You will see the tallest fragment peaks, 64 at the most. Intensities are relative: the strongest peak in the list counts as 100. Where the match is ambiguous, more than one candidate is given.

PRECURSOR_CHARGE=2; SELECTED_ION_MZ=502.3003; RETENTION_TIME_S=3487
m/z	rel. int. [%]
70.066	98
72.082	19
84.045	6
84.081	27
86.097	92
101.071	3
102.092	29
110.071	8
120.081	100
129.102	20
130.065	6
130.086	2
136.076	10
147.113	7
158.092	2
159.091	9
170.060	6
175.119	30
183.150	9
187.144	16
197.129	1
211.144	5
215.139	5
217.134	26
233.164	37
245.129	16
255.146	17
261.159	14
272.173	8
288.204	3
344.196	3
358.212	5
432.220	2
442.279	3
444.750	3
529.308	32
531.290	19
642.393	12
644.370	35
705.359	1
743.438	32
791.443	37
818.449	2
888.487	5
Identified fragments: y1 175.12, y2 272.17, y4 442.28, y5 529.31, y6 642.39, y7 743.44, b2 261.16, y1-NH3 158.09, y2-NH3 255.15, b3-H2O 344.20, a2 233.16, internal LT-CO 187.14, internal LT-H2O 197.13, internal LT 215.14, P immonium 70.07, V immonium 72.08, L/I immonium 86.10, F immonium 120.08
Ranked matches:
1) FLTISVAPR (confidence 0.99)
PTMs: none
Matched intensity: 63%
Cleavages seen: 6 of 8
Neutral mass: 1002.586 Da
Order not fixed by the main ion series: F1-L2, V6-A7

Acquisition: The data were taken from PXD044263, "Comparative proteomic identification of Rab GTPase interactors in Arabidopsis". Organism of origin: Arabidopsis thaliana. The sample: strain: Col-0; material: roots; treatment: naphthyl acetic acid; dose: 5 µM; time: 3 days after treatment (17 days growth); medium: 0.3x Murashige and Skoog, 1% sucrose, liquid; extract: anti-GFP co-immunoprecipitation of crosslinked microsomes. The proteins had been digested by trypsin. Instrument for these spectra: Q Exactive.